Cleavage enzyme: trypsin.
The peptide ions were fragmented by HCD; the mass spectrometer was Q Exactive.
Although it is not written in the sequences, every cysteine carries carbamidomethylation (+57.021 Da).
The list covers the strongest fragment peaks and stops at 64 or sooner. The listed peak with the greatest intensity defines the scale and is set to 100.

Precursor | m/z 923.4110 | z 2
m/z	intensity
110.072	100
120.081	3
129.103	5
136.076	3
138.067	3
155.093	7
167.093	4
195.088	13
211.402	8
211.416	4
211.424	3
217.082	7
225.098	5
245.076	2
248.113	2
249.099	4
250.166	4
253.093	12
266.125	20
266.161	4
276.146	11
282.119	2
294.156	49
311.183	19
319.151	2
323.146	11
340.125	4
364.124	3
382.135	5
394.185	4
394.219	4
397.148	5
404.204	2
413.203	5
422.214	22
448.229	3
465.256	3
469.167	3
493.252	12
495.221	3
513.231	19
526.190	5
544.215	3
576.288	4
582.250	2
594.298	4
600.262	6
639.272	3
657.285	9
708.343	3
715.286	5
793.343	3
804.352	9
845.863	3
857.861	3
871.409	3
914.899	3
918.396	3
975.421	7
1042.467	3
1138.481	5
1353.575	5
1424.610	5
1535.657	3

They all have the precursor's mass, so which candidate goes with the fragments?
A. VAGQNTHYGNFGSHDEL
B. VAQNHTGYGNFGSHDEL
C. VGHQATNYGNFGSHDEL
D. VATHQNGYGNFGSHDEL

Candidate C.

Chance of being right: 0.99
Assignments:
110.07,immonium H
120.08,immonium F
129.10,a_2
136.08,immonium Y
167.09,internal-GH-CO
195.09,internal-GH
217.08,internal-DE-CO
225.10,internal-SH
245.08,internal-DE
253.09,internal-HD
266.13,internal-HQ
266.16,a_3
276.15,b_3-H2O
282.12,internal-GSH
294.16,b_3
323.15,internal-GHQ
340.13,internal-SHD
364.12,internal-HDE-H2O
382.14,internal-HDE
394.19,internal-GHQA
394.22,a_4
397.15,internal-GSHD
404.20,b_4-H2O
422.21,b_4
465.26,a_5
469.17,internal-SHDE
493.25,b_5
495.22,y_4-H2O
513.23,y_4
576.29,b_6-H2O
582.25,y_5-H2O
594.30,b_6
600.26,y_5
639.27,y_6-H2O
657.29,y_6
708.34,b_7
793.34,b_15 2+
804.35,y_7
857.86,b_16 2+
871.41,b_8
914.90,prec-NH3 2+
918.40,y_8
975.42,y_9
1042.47,b_10
1138.48,y_10
1353.58,y_12
1424.61,y_13